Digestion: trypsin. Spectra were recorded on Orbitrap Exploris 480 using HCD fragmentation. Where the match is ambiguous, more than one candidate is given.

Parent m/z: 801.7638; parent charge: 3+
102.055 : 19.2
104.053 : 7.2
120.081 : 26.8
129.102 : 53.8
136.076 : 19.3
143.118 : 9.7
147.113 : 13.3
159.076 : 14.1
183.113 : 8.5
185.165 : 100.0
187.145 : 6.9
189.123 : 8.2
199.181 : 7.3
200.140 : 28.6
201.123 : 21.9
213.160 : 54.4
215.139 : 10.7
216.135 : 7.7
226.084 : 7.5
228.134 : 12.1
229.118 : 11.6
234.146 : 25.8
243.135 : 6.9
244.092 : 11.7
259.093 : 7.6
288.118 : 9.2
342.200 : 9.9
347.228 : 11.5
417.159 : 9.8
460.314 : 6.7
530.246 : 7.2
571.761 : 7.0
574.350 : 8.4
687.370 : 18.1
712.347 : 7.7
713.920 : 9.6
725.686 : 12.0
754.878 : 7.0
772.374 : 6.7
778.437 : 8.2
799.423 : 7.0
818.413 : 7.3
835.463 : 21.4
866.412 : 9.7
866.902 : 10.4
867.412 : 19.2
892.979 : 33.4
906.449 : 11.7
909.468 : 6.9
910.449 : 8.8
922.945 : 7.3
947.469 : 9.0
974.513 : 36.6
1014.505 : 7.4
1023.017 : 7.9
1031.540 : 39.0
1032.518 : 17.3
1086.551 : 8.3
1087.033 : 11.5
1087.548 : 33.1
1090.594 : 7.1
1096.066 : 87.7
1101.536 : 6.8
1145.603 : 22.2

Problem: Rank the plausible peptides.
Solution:
1) IVENYDNEENLRNILNLISK (confidence 0.90)

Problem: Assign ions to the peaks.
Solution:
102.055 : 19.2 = imm(E)
104.053 : 7.2 = ?
120.081 : 26.8 = ?
129.102 : 53.8 = y1-H2O
136.076 : 19.3 = imm(Y)
143.118 : 9.7 = ?
147.113 : 13.3 = y1
159.076 : 14.1 = ?
183.113 : 8.5 = internal IS-H2O
185.165 : 100.0 = a2
187.145 : 6.9 = ?
189.123 : 8.2 = ?
199.181 : 7.3 = ?
200.140 : 28.6 = internal NL-CO
201.123 : 21.9 = internal IS
213.160 : 54.4 = b2
215.139 : 10.7 = ?
216.135 : 7.7 = y2-H2O
226.084 : 7.5 = internal EN-H2O
228.134 : 12.1 = internal NL
229.118 : 11.6 = internal VE
234.146 : 25.8 = y2
243.135 : 6.9 = ?
244.092 : 11.7 = internal EN
259.093 : 7.6 = internal EE
288.118 : 9.2 = ?
342.200 : 9.9 = b3
347.228 : 11.5 = y3
417.159 : 9.8 = ?
460.314 : 6.7 = y4
530.246 : 7.2 = ?
571.761 : 7.0 = ?
574.350 : 8.4 = y5
687.370 : 18.1 = ?
712.347 : 7.7 = ?
713.920 : 9.6 = y12 2+
725.686 : 12.0 = ?
754.878 : 7.0 = ?
772.374 : 6.7 = ?
778.437 : 8.2 = y13 2+
799.423 : 7.0 = ?
818.413 : 7.3 = ?
835.463 : 21.4 = y14 2+
866.412 : 9.7 = ?
866.902 : 10.4 = ?
867.412 : 19.2 = ?
892.979 : 33.4 = y15 2+
906.449 : 11.7 = b15-H2O 2+
909.468 : 6.9 = ?
910.449 : 8.8 = ?
922.945 : 7.3 = ?
947.469 : 9.0 = ?
974.513 : 36.6 = y16 2+
1014.505 : 7.4 = ?
1023.017 : 7.9 = y17-NH3 2+
1031.540 : 39.0 = y17 2+
1032.518 : 17.3 = ?
1086.551 : 8.3 = ?
1087.033 : 11.5 = y18-H2O 2+
1087.548 : 33.1 = y18-NH3 2+
1090.594 : 7.1 = ?
1096.066 : 87.7 = y18 2+
1101.536 : 6.8 = ?
1145.603 : 22.2 = y19 2+

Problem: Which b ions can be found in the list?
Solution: b2 and b3.

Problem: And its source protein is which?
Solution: 4-phosphopantoate--beta-alanine ligase (MMP1306, Q6LXP3, Methanococcus maripaludis), residues 226 to 245.

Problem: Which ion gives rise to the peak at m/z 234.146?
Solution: m/z 234.146: y2, the last 2 residues (SK), charge 1+.

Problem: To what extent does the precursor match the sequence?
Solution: The calculated value is m/z 801.7553, and the resulting error is +10.6 ppm.